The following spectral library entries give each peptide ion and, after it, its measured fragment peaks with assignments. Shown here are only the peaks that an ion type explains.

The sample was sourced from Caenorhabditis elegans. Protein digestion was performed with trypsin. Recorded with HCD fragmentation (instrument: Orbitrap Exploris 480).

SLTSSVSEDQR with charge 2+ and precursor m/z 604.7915
- mz = 173.128; ab = 999; ann = a2
- mz = 1008.446; ab = 671; ann = y9
- mz = 634.276; ab = 628; ann = y5
- mz = 201.122; ab = 540; ann = b2
- mz = 907.409; ab = 507; ann = y8
- mz = 820.376; ab = 388; ann = y7
- mz = 303.175; ab = 373; ann = y2
- mz = 733.343; ab = 289; ann = y6
- mz = 302.171; ab = 152; ann = b3
- mz = 175.118; ab = 130; ann = y1
- mz = 189.086; ab = 105; ann = internal-TS
- mz = 171.076; ab = 92; ann = internal-TS-H2O
- mz = 161.091; ab = 92; ann = internal-TS-CO
- mz = 418.205; ab = 88; ann = y3
- mz = 458.223; ab = 84; ann = b5-H2O
- mz = 401.687; ab = 81; ann = y7-H2O²⁺
- mz = 596.273; ab = 80; ann = precursor-NH3²⁺
- mz = 547.245; ab = 71; ann = y4
- mz = 284.159; ab = 69; ann = b3-H2O
ID confidence: 0.99

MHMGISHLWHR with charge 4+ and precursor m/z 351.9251
- mz = 611.338; ab = 999; ann = y4
- mz = 498.255; ab = 949; ann = y3
- mz = 175.118; ab = 863; ann = y1
- mz = 269.106; ab = 819; ann = b2
- mz = 225.098; ab = 819; ann = internal-SH
- mz = 418.218; ab = 614; ann = y6²⁺
- mz = 503.271; ab = 574; ann = y8²⁺
- mz = 374.701; ab = 467; ann = y5²⁺
- mz = 312.176; ab = 396; ann = y2
- mz = 457.166; ab = 361; ann = b4
- mz = 338.180; ab = 328; ann = internal-ISH
- mz = 319.415; ab = 283; ann = y10⁴⁺+i
- mz = 201.122; ab = 231; ann = internal-IS
- mz = 319.162; ab = 216; ann = y10⁴⁺
- mz = 197.103; ab = 203; ann = internal-SH-CO
- mz = 326.129; ab = 187; ann = internal-HMG
- mz = 425.216; ab = 182; ann = y10³⁺
- mz = 279.148; ab = 160; ann = y6³⁺
- mz = 568.786; ab = 153; ann = y9²⁺
- mz = 241.112; ab = 133; ann = a2
- mz = 409.706; ab = 131; ann = y6-NH3²⁺
- mz = 835.436; ab = 128; ann = y6
ID confidence: 0.99

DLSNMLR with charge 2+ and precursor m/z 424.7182
- mz = 201.122; ab = 999; ann = a2
- mz = 620.315; ab = 738; ann = y5
- mz = 175.118; ab = 181; ann = y1
- mz = 533.285; ab = 155; ann = y4
- mz = 288.203; ab = 111; ann = y2
- mz = 229.117; ab = 106; ann = b2
ID confidence: 0.85